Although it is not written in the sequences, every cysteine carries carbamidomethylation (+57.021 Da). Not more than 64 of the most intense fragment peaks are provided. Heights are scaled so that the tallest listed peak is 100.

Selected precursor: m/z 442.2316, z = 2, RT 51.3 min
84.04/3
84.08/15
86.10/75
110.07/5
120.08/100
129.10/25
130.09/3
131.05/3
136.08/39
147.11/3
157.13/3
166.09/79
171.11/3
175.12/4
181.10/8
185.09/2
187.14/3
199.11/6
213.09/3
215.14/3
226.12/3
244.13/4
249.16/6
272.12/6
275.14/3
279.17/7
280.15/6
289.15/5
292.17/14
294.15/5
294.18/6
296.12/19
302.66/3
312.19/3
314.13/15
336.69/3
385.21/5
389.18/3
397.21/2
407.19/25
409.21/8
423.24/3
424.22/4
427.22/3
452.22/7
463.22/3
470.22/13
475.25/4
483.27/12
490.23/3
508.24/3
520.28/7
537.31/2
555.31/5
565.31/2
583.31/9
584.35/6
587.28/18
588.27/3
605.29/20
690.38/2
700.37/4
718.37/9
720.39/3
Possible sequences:
1. YKDPTIF 0.99
Molecular formula: C43H62N8O12; Bond coverage: 5 of 6; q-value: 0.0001; Protein: NADP-dependent oxidoreductase domain-containing protein (KIW84_063352, A0A9D4W998); Protein positions: 411-417
Ion assignments: 84.08 is imm. K-NH3 | 86.10 is imm. L/I | 120.08 is imm. F | 136.08 is imm. Y | 166.09 is y1 | 171.11 is internal PT-CO | 181.10 is internal PT-H2O | 185.09 is internal DP-CO | 187.14 is internal TI-CO | 199.11 is internal PT | 213.09 is internal DP | 215.14 is internal TI | 244.13 is internal KD | 275.14 is b2-NH3 | 279.17 is y2 | 292.17 is b2 | 294.15 is b5-H2O++ | 294.18 is internal PTI-H2O | 296.12 is internal DPT-H2O | 312.19 is internal PTI | 314.13 is internal DPT | 389.18 is b3-H2O | 407.19 is b3 | 427.22 is internal DPTI | 587.28 is b5-H2O | 588.27 is b5-NH3 | 605.29 is b5 | 690.38 is a6 | 700.37 is b6-H2O | 718.37 is b6 | 720.39 is y6

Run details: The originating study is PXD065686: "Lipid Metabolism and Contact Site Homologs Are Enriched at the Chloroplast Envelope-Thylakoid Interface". Material from Lathyrus oleraceus was analysed. Sample details: material: chloroplast membrane fraction; extract: sucrose gradient membrane fraction, in-gel tryptic digest. Protease for the digest: trypsin. The data come from Orbitrap Eclipse.